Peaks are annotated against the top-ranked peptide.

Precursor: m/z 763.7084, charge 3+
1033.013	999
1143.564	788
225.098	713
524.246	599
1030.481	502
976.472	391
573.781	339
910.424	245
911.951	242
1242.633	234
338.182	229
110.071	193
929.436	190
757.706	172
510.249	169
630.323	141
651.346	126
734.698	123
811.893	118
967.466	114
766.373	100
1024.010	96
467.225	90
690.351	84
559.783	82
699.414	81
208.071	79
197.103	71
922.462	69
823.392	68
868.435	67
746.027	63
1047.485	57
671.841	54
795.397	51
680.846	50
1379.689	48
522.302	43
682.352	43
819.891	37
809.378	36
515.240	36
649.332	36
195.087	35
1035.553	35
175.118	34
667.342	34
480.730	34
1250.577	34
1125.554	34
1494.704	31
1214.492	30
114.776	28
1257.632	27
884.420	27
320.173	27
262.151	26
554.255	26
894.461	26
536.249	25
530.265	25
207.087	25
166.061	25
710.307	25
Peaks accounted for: 175.118: y1, 262.151: y2, 522.302: y4, 651.346: y5, 766.373: y6, 929.436: y7, 1030.481: y8, 1143.564: y9, 1242.633: y10, 1379.689: y11, 690.351: y11++, 811.893: y14++, 868.435: y15++, 911.951: y16++, 976.472: y17++, 1033.013: y18++, 734.698: y19+++, 225.098: b2, 338.182: b3, 467.225: b4, 554.255: b5, 667.342: b6, 795.397: b8, 910.424: b9, 1047.485: b10, 524.246: b10++, 573.781: b11++, 630.323: b12++, 680.846: b13++, 819.891: b15++, 884.420: b16++, 1125.554: y9-H2O, 967.466: y17-H2O++, 1024.010: y18-H2O++, 207.087: b2-H2O, 320.173: b3-H2O, 536.249: b5-H2O, 649.332: b6-H2O, 515.240: b10-H2O++, 671.841: b13-H2O++, 197.103: a2, 757.706: precursor-H2O+++, 110.071: immonium H
Peptide: SHLESLGADHVLTYDEFLSR (confidence 0.99)
Elemental formula: C101H153N27O34
Error: -1.7 ppm
Bonds covered: 17 of 19
Observed mass: 2288.103 Da
Order not fixed by the main ion series: G7-A8, F17-L18

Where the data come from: Species in the dataset: Yarrowia lipolytica and Rhodotorula toruloides. Recorded for this sample: strain: IFO0880; material: cells; method: label-free data-dependent acquisition, Orbitrap Fusion Lumos. The proteins had been digested by trypsin. The spectra were recorded with HCD fragmentation.